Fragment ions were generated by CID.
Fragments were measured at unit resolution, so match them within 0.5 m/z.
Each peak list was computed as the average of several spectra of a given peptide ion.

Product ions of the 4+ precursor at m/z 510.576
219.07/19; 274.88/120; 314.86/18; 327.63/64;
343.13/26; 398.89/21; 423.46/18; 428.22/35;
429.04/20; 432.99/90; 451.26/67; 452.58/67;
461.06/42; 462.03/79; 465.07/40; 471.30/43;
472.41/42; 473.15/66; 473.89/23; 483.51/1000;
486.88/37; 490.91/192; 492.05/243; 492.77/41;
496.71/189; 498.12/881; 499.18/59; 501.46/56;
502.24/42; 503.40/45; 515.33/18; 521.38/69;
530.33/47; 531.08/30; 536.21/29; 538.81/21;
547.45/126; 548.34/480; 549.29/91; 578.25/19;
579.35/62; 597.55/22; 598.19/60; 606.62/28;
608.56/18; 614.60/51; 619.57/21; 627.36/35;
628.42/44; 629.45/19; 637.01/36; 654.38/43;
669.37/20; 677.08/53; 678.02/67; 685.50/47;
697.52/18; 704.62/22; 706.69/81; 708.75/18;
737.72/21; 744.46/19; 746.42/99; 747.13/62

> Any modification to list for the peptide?
The answer is yes: an iTRAQ 8-plex tag on the N-terminus, carbamidomethylation on C5, an iTRAQ 8-plex tag on K8 and an iTRAQ 8-plex tag on K10.

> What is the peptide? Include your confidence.
[+304.2054]-PLLGC[+57.0215]TIK[+304.2054]PK[+304.2054] [0.99]

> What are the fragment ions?
y2+	548.34
y3++	490.91
y4++	547.45
y2++	274.88
b8++	746.42
y2+ isotope	549.29
y7++	706.69
y1+	451.26
b4+	685.50
b3+	628.42
b3+ isotope	629.45

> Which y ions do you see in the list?
y1, y2, y3, y4 and y7.

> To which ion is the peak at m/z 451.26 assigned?
The peak at m/z 451.26 comes from y1+, that is, the last residue (K), charge 1+.